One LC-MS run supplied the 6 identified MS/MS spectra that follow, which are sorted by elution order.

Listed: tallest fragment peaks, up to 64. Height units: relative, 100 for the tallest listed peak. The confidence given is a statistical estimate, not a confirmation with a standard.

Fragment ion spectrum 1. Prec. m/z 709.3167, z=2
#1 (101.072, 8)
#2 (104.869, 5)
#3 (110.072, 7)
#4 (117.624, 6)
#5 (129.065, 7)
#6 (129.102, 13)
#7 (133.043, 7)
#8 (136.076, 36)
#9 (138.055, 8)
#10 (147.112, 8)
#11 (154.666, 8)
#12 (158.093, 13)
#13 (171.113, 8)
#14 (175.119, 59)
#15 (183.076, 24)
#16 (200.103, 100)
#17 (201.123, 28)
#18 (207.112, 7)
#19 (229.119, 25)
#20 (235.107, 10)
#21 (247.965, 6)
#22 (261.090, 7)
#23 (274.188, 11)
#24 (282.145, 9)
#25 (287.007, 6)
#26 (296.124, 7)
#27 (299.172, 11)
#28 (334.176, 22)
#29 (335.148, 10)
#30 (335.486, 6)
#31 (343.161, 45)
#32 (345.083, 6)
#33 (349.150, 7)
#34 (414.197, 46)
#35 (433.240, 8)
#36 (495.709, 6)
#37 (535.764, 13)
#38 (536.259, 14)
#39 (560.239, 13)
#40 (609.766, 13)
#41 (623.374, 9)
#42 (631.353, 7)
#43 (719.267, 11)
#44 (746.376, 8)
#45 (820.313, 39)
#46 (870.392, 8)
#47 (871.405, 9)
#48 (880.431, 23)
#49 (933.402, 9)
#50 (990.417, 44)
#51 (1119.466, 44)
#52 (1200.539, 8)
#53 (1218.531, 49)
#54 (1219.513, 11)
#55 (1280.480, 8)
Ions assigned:
| m/z | ion |
|---|---|
| 175.119 | y1 |
| 335.148 | y2 |
| 719.267 | y5 |
| 820.313 | y6 |
| 933.402 | y7 |
| 990.417 | y8 |
| 495.709 | y8^2 |
| 1119.466 | y9 |
| 560.239 | y9^2 |
| 1218.531 | y10 |
| 609.766 | y10^2 |
| 200.103 | b2 |
| 299.172 | b3 |
| 158.093 | y1-17 |
| 1200.539 | y10-18 |
| 183.076 | b2-17 |
| 282.145 | b3-17 |
| 171.113 | internal-GL |
| 201.123 | internal-VE-28 |
| 229.119 | internal-VE |
| 414.197 | internal-QVEG |
| 101.072 | Imm-Q |
| 110.072 | Imm-H |
| 133.043 | Imm-C(cam) |
Peptide: AQVEGLTC[+57.0215]SHC[+57.0215]R (0.99)

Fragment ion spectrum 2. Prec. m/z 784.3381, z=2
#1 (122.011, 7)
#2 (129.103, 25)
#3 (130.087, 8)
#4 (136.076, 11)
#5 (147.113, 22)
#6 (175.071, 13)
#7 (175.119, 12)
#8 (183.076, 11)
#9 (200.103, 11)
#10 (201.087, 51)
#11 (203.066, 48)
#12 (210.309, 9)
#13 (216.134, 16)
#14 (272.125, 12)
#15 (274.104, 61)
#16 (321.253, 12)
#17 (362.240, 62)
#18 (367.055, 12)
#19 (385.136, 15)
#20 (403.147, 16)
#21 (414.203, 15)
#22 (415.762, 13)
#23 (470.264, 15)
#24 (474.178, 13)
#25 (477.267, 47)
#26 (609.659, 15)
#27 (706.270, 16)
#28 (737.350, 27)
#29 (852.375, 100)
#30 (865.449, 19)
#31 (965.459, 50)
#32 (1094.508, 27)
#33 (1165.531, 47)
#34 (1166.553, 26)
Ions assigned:
| m/z | ion |
|---|---|
| 147.113 | y1 |
| 362.240 | y3 |
| 477.267 | y4 |
| 737.350 | y6 |
| 852.375 | y7 |
| 965.459 | y8 |
| 1094.508 | y9 |
| 1165.531 | y10 |
| 203.066 | b2 |
| 274.104 | b3 |
| 403.147 | b4 |
| 474.178 | b5 |
| 129.103 | y1-18 |
| 130.087 | y1-17 |
| 385.136 | b4-18 |
| 175.071 | a2 |
| 183.076 | internal-AE-18 |
| 201.087 | internal-AE |
| 216.134 | internal-SK |
| 272.125 | internal-AEA |
Peptide: SDAEAEIDMEN[+0.9840]SKK (0.90)

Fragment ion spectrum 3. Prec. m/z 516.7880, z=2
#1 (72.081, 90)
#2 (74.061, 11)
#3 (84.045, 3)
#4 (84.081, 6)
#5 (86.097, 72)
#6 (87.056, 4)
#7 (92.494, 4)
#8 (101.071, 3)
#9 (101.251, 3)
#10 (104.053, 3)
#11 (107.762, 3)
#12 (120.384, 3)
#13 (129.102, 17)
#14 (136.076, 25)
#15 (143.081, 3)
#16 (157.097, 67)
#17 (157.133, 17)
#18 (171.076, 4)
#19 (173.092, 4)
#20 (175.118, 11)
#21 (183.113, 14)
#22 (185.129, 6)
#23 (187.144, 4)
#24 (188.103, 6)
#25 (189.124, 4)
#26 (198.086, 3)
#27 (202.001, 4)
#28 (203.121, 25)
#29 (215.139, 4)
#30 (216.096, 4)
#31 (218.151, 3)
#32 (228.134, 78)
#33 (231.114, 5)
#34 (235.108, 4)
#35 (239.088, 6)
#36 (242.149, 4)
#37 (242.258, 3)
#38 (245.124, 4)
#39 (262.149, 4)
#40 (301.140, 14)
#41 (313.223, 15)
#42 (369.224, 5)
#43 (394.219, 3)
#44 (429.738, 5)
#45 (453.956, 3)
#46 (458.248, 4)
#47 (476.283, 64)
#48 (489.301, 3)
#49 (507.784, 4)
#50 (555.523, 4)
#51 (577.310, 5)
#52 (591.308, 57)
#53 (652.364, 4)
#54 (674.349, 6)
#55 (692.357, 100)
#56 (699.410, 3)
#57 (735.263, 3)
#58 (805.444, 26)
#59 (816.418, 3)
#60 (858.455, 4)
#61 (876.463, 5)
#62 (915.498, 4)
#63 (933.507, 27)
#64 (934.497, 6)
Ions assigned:
| m/z | ion |
|---|---|
| 175.118 | y1 |
| 262.149 | y2 |
| 476.283 | y4 |
| 591.308 | y5 |
| 692.357 | y6 |
| 805.444 | y7 |
| 933.507 | y9 |
| 157.097 | b2 |
| 228.134 | b3 |
| 858.455 | b9 |
| 245.124 | y2-17 |
| 674.349 | y6-18 |
| 394.219 | y7-18^2 |
| 429.738 | y8-18^2 |
| 915.498 | y9-18 |
| 458.248 | y9-18^2 |
| 129.102 | a2 |
| 507.784 | p-18^2 |
| 157.133 | internal-AL-28 |
| 185.129 | internal-AL |
| 187.144 | internal-LT-28 |
| 215.139 | internal-LT |
| 242.149 | internal-GAL |
| 72.081 | Imm-V |
| 74.061 | Imm-T |
| 86.097 | Imm-L/I |
Peptide: VGALTN[+0.9840]TLSR (0.99)

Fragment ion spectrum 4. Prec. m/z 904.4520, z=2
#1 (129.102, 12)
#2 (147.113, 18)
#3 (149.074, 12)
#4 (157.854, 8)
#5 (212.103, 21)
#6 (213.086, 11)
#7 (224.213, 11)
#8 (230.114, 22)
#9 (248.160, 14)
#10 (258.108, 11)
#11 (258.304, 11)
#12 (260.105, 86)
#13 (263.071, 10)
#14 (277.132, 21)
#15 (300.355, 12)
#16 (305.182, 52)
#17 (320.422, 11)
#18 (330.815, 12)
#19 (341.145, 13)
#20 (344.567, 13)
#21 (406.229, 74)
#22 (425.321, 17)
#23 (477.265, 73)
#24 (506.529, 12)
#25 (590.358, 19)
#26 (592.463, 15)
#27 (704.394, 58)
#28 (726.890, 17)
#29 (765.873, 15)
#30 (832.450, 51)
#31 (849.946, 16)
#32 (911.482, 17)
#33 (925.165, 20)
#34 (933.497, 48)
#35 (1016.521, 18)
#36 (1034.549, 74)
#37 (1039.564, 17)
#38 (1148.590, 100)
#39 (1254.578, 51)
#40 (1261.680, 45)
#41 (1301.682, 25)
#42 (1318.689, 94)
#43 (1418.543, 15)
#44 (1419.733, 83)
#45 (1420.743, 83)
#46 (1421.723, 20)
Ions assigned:
| m/z | ion |
|---|---|
| 147.113 | y1 |
| 248.160 | y2 |
| 305.182 | y3 |
| 406.229 | y4 |
| 477.265 | y5 |
| 590.358 | y6 |
| 704.394 | y7 |
| 832.450 | y8 |
| 933.497 | y9 |
| 1034.549 | y10 |
| 1148.590 | y11 |
| 1261.680 | y12 |
| 1318.689 | y13 |
| 1419.733 | y14 |
| 260.105 | b3 |
| 129.102 | y1-18 |
| 1016.521 | y10-18 |
| 1301.682 | y13-17 |
| 212.103 | internal-QT-18 |
| 230.114 | internal-QT |
| 1420.743 | y14 iso1 |
Peptide: GAMQTGLNTTQNIATGTK picked at isotope +1 (0.85)

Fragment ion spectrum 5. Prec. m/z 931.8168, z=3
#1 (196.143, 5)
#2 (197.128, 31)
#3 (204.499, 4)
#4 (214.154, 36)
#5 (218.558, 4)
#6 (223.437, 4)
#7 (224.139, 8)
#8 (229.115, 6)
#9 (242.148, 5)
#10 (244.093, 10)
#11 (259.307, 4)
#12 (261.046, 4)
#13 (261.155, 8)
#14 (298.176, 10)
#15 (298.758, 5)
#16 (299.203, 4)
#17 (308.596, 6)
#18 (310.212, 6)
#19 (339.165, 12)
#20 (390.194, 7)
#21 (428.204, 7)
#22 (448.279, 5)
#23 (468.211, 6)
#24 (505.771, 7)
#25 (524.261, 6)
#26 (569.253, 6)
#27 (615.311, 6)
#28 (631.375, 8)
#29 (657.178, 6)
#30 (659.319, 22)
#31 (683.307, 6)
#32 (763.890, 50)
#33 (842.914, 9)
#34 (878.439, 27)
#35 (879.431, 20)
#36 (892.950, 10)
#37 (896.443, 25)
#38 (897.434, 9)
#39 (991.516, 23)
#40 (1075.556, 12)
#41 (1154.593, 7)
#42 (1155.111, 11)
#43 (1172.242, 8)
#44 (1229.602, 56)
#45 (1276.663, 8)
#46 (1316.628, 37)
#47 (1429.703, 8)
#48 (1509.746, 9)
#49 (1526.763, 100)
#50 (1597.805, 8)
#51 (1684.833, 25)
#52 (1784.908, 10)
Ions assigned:
| m/z | ion |
|---|---|
| 261.155 | y2 |
| 390.194 | y3 |
| 631.375 | y5 |
| 1229.602 | y10 |
| 615.311 | y10^2 |
| 1316.628 | y11 |
| 1429.703 | y12 |
| 1526.763 | y13 |
| 763.890 | y13^2 |
| 1597.805 | y14 |
| 1684.833 | y15 |
| 842.914 | y15^2 |
| 1075.556 | y20^2 |
| 1154.593 | y22^2 |
| 242.148 | b2 |
| 896.443 | b9 |
| 1509.746 | y13-17 |
| 224.139 | b2-18 |
| 339.165 | b3-17 |
| 468.211 | b4-17 |
| 569.253 | b5-17 |
| 683.307 | b7-17 |
| 878.439 | b9-18 |
| 879.431 | b9-17 |
| 991.516 | b10-18 |
| 214.154 | a2 |
| 197.128 | internal-PV |
| 244.093 | internal-NE |
| 298.176 | internal-PIS |
| 310.212 | internal-PVL |
Peptide: QLNETGGPVLVSAPISPEEQDKLENK picked at isotope +1 (0.90)

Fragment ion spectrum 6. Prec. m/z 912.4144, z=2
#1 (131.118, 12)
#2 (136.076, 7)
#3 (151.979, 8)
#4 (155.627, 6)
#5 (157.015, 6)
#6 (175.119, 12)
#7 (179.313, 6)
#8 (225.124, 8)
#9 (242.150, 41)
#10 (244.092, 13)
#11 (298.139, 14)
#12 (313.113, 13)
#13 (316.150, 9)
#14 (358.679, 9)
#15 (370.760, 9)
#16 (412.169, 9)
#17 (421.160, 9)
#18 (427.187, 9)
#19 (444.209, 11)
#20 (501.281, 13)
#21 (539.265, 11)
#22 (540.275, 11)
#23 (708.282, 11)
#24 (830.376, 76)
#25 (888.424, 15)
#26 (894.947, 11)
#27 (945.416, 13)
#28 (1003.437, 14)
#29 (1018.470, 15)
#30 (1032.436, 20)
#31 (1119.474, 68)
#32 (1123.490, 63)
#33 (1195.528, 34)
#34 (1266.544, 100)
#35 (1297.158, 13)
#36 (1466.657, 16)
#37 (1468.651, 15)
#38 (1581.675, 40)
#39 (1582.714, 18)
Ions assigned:
| m/z | ion |
|---|---|
| 175.119 | y1 |
| 539.265 | y4 |
| 830.376 | y7 |
| 945.416 | y8 |
| 1032.436 | y9 |
| 1119.474 | y10 |
| 1266.544 | y11 |
| 1466.657 | y13 |
| 1581.675 | y14 |
| 242.150 | b2 |
| 444.209 | b4 |
| 225.124 | b2-17 |
| 427.187 | b4-17 |
| 540.275 | b5-17 |
| 1468.651 | b14-17 |
| 244.092 | internal-QD |
| 298.139 | internal-DSL-18 |
| 316.150 | internal-DSL |
| 136.076 | Imm-Y |
Peptide: LQDSLFSSDSGFSNYR picked at isotope +1 (0.90)

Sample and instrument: This one is from Homo sapiens. Omental adipose tissue proteins were digested, 15 µg loaded per run, and analysed by label-free LC-MS/MS on a Q Exactive. The sample: material: omental adipose tissue; method: label-free, Q Exactive. The enzyme used for digestion was trypsin. Frag. method: HCD.